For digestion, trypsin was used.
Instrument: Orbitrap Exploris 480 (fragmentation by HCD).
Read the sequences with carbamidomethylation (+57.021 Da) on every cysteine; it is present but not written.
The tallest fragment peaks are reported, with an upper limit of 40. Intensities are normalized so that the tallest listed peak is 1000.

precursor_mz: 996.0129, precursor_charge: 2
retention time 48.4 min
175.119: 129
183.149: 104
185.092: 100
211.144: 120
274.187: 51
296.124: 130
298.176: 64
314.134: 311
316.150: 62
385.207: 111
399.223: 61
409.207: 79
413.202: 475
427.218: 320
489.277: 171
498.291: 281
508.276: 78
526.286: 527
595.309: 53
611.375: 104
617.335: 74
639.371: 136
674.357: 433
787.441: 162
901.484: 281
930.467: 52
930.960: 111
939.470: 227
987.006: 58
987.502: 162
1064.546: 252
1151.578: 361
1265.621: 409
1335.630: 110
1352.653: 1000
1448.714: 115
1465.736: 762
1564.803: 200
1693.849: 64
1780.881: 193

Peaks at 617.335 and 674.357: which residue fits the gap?
It works out to 57.022, which fits glycine (G) (residue mass 57.021).

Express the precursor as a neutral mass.
A neutral mass of 1990.011 Da follows from (m/z − 1.00728) × 2.

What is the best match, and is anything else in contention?
IPSEVLSNSYNLGQSQVR, probability 99%

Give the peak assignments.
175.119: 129 y1
183.149: 104 a2
185.092: 100 internal PS
211.144: 120 b2
274.187: 51 y2
296.124: 130 internal PSE-H2O
298.176: 64 b3
314.134: 311 internal PSE
316.150: 62 internal SEV
385.207: 111 n/a
399.223: 61 a4
409.207: 79 b4-H2O
413.202: 475 internal PSEV
427.218: 320 b4
489.277: 171 y4
498.291: 281 a5
508.276: 78 b5-H2O
526.286: 527 b5
595.309: 53 n/a
611.375: 104 a6
617.335: 74 y5
639.371: 136 b6
674.357: 433 y6
787.441: 162 y7
901.484: 281 y8
930.467: 52 y17-H2O++
930.960: 111 y17-NH3++
939.470: 227 y17++
987.006: 58 parent-H2O++
987.502: 162 parent-NH3++
1064.546: 252 y9
1151.578: 361 y10
1265.621: 409 y11
1335.630: 110 y12-NH3
1352.653: 1000 y12
1448.714: 115 y13-NH3
1465.736: 762 y13
1564.803: 200 y14
1693.849: 64 y15
1780.881: 193 y16

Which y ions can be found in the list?
y1, y2, y4, y5, y6, y7, y8, y9, y10, y11, y12, y13, y14, y15, y16 and y17.

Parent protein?
Glycinin G5 (GY5, P04347, Glycine max), residues 485 to 502; number of other genes with the same peptide: 1.